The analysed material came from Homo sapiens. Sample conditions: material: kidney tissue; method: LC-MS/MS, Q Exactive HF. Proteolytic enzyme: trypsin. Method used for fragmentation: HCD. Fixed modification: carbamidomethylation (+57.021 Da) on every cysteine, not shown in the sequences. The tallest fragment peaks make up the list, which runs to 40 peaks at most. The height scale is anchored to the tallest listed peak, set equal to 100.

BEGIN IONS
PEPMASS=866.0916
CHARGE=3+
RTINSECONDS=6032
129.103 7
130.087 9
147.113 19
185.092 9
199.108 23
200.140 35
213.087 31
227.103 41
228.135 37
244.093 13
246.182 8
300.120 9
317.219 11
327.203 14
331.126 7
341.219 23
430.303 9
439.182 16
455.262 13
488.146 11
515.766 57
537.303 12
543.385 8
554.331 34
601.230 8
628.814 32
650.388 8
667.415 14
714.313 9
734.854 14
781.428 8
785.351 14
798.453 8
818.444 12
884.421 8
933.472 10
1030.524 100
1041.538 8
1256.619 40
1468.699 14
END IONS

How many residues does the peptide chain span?
Residue count: 23.

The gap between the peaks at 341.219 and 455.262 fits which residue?
They sit 114.043 apart, and that matches asparagine (N) (residue mass 114.043).

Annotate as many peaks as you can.
y1 = 147.113; y2 = 246.182; y3 = 317.219; y4 = 430.303; y5 = 543.385; y7 = 818.444; y8 = 933.472; y9 = 1030.524; y9++ = 515.766; y11 = 1256.619; y11++ = 628.814; y13 = 1468.699; y13++ = 734.854; b2 = 228.135; b3 = 341.219; b4 = 455.262; b5 = 554.331; b6 = 667.415; b7 = 798.453; b9 = 1041.538; y1-H2O = 129.103; y1-NH3 = 130.087; b5-NH3 = 537.303; b6-NH3 = 650.388; b7-NH3 = 781.428; a2 = 200.140; SP internal = 185.092; PE-CO internal = 199.108; PD internal = 213.087; PE internal = 227.103; NE internal = 244.093; SPD internal = 300.120; INV internal = 327.203; NES internal = 331.126; PDPE internal = 439.182; PDCD internal = 488.146; PDCDI internal = 601.230; PDCDIL internal = 714.313

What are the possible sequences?
- NLINVLMNESPDPEPDCDILAVK | almost certain

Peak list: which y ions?
y1, y2, y3, y4, y5, y7, y8, y9, y11 and y13.

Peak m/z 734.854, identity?
m/z 734.854 is y13++: the last 13 residues (PDPEPDCDILAVK), charge 2+.

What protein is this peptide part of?
Trafficking protein particle complex subunit 11 (TRAPPC11, Q7Z392), residues 537 to 559.